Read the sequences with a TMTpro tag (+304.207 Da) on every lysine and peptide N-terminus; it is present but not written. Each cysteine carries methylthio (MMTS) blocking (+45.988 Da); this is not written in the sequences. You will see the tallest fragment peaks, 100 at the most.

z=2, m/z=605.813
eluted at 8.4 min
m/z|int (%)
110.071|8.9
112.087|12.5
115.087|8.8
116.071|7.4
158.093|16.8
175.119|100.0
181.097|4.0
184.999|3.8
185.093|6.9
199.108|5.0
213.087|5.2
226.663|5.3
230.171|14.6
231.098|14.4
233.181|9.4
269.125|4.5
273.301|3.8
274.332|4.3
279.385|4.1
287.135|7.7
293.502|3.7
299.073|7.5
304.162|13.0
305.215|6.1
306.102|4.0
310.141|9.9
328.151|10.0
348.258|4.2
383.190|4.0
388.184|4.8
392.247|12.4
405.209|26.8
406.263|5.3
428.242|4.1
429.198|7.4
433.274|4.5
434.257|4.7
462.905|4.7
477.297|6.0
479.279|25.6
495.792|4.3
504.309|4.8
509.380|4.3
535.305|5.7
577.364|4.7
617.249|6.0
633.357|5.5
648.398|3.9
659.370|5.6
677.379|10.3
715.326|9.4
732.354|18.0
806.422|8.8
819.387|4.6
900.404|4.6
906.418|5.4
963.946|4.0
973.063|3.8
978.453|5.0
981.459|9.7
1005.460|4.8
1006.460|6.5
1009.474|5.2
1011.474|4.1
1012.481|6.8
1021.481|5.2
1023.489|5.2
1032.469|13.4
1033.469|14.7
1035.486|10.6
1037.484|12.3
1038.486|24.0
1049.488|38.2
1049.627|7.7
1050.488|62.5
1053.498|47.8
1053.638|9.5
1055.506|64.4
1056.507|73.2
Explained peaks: 175.119 -> y1; 304.162 -> y2; 405.209 -> y3; 732.354 -> y6; 819.387 -> y7; 392.247 -> b1; 479.279 -> b2; 677.379 -> b4; 806.422 -> b5; 158.093 -> y1-NH3; 287.135 -> y2-NH3; 388.184 -> y3-NH3; 715.326 -> y6-NH3; 659.370 -> b4-H2O; 310.141 -> int PTE-H2O; 328.151 -> int PTE; 429.198 -> int PTET; 112.087 -> R-NH3 immonium; 305.215 -> tag ion
Leading candidate: SSPTETER 0.99
PTMs: only the fixed ones
Calculated monoisotopic mass: 1209.6162 Da
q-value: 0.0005
From protein: Protein S100-A11 (S100A11, P31949)
Organism: Homo sapiens
Precursor neutral mass: 1209.611 Da

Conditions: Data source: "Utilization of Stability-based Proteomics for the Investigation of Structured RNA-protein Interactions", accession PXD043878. In terms of species, the sample is from Homo sapiens. Enzyme: trypsin. Spectra from Orbitrap Exploris 480, fragmentation method HCD.